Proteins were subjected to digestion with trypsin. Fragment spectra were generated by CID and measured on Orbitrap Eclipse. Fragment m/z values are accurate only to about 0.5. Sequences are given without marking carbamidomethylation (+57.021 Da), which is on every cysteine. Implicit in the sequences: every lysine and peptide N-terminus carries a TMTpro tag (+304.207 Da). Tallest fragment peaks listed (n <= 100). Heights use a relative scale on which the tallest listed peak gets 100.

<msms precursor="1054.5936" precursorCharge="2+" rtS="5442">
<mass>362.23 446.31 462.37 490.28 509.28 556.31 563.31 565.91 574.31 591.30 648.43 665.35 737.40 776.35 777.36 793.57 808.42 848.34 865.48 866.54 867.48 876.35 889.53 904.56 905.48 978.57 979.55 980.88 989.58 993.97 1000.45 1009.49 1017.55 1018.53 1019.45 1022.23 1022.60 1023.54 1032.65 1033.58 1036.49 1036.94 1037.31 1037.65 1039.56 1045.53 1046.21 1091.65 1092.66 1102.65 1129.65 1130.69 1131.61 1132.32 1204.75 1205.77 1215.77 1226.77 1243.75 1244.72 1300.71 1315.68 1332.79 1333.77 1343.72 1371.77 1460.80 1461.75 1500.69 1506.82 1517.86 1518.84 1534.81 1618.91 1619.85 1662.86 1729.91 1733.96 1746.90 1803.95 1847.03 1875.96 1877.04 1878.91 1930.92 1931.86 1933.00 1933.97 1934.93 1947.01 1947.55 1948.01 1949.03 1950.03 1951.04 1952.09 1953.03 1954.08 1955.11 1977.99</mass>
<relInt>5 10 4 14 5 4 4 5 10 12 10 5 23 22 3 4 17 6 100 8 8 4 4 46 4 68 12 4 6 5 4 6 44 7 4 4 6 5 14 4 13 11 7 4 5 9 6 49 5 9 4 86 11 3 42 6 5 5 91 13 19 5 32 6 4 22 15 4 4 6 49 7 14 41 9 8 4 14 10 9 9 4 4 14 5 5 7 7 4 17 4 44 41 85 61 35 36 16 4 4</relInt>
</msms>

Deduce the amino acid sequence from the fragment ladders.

Taking the precursor at m/z 1054.5936 with its charge of 2+, we get a neutral mass of 2107.173 Da.

y series (read from the C-terminus; start 19.018, water plus a proton):
y(n) 446.31: +427.29 = unidentified residues
y(n) 737.40: +291.09 = a mass that would fit C(+57.02) + M, or Q + Y
y(n) 808.42: +71.02 = A
y(n) 865.48: +57.06 = G
y(n) 978.57: +113.09 = L/I
y(n) 1091.65: +113.08 = L/I
y(n) 1204.75: +113.10 = L/I
y(n) 1332.79: +128.04 = Q
y(n) 1460.80: +128.01 = Q
y(n) 1517.86: +57.06 = G
y(n) 1618.91: +101.05 = T
y(n) 1746.90: +127.99 = Q
Last y ion to MH+: 361.28 = G with the terminal +304.21

From the N-terminus, the b series, with one proton (1.007) as its origin:
b1 362.23: +361.22 = G with the terminal +304.21
b2 490.28: +128.05 = Q
b3 591.30: +101.02 = T
b4 648.43: +57.13 = G
b5 776.35: +127.92 = Q
b6 904.56: +128.21 = Q
b7 1017.55: +112.99 = L/I
b8 1130.69: +113.14 = L/I
b9 1243.75: +113.06 = L/I
b10 1300.71: +56.96 = G
b11 1371.77: +71.06 = A
b12 1534.81: +163.04 = Y
b13 1662.86: +128.05 = Q
b14 1733.96: +71.10 = A
b15 1847.03: +113.07 = L/I
What is left from the last b ion to MH+ less water: 243.14 = a mass that would fit D + Q, or E + N, or G + W, or R + S

What the steps support is GQTGQQLLLGAYQAL(243.14 Da); they leave the rest open. L is written for L/I.

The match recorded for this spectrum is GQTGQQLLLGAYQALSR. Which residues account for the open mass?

SR accounts for the 243.14 gap (calc. 243.133).
The whole peptide comes to 2107.171 Da, against 2107.173 measured.

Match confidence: 99%
Fragment assignments: 362.23 (b1) | 446.31 (y4) | 462.37 (a2) | 490.28 (b2) | 556.31 (y5-H2O) | 563.31 (a3) | 574.31 (y5 or b3-NH3) | 591.30 (b3) | 648.43 (b4) | 737.40 (y6) | 776.35 (b5) | 777.36 (b5 13C) | 808.42 (y7) | 865.48 (y8) | 866.54 (y8 13C) | 904.56 (b6) | 905.48 (b6 13C) | 978.57 (y9) | 979.55 (y9 13C) | 989.58 (a7) | 1000.45 (b7-NH3) | 1017.55 (b7) | 1018.53 (b7 13C) | 1045.53 (precursor-H2O(2+)) | 1091.65 (y10) | 1092.66 (y10 13C) | 1102.65 (a8) | 1130.69 (b8) | 1131.61 (b8 13C) | 1204.75 (y11) | 1205.77 (y11 13C) | 1215.77 (a9) | 1226.77 (b9-NH3) | 1243.75 (b9) | 1244.72 (b9 13C) | 1300.71 (b10) | 1315.68 (y12-NH3) | 1332.79 (y12) | 1333.77 (y12 13C) | 1371.77 (b11) | 1460.80 (y13) | 1461.75 (y13 13C) | 1517.86 (y14) | 1518.84 (y14 13C) | 1534.81 (b12) | 1618.91 (y15) | 1619.85 (y15 13C) | 1662.86 (b13) | 1729.91 (y16-NH3) | 1733.96 (b14) | 1746.90 (y16) | 1847.03 (b15)